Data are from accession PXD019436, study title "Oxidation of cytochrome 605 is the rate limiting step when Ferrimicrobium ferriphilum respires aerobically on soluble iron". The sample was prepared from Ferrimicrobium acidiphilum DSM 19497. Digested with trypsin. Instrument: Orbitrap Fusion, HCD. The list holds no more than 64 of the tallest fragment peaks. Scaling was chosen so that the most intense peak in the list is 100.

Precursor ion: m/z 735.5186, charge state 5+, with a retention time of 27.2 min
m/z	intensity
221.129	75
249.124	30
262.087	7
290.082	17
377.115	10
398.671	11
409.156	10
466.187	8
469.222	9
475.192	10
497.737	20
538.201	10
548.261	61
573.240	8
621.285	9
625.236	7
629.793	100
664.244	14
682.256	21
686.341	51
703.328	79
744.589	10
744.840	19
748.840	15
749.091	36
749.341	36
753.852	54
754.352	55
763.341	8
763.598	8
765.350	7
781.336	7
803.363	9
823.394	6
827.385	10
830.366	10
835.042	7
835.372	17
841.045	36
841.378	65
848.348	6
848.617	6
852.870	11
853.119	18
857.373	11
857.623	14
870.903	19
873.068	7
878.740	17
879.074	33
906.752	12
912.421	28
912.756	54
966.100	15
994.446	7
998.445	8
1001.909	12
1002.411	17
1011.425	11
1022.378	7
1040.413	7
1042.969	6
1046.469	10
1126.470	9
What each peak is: 221.129 a2 | 249.124 b2 | 262.087 C(+57.02)T internal | 290.082 C(+57.02)Q(+0.98) internal | 377.115 C(+57.02)Q(+0.98)S internal | 409.156 b3 | 469.222 y7^2+ | 497.737 y8^2+ | 538.201 b4 | 548.261 y9^2+ | 621.285 y10-NH3^2+ | 625.236 b5 | 629.793 y10^2+ | 664.244 b6-H2O | 682.256 b6 | 686.341 y5 | 703.328 y11^2+ | 744.840 y12-H2O^2+ | 753.852 y12^2+ | 754.352 y12^2+ isotope | 823.394 y6 | 827.385 y13^2+ | 841.045 y21^3+ | 841.378 y21^3+ isotope | 870.903 y14^2+ | 878.740 y22^3+ | 879.074 y22^3+ isotope | 912.421 y23^3+ | 912.756 y23^3+ isotope | 1001.909 b18-H2O^2+ | 1002.411 b18-NH3^2+ | 1022.378 b9-H2O | 1042.969 y17^2+ | 1126.470 b20-NH3^2+
Proposed peptides:
  TFC(+57.02)Q(+0.98)SGPC(+57.02)TINNAHNTESFTFYTGNHPHNYR [0.98]
Molecular formula: C158H221N47O52S2 | Monoisotopic mass: 3672.5535 Da | Mass error: +0.8 ppm | Matched intensity: 74% | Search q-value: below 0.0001 | Protein's organism: Ferrimicrobium acidiphilum | Measured neutral mass: 3672.557 Da | Residues the ladder does not order: T1-F2, P7-C8, N11-H14, N15-E17, P27-R31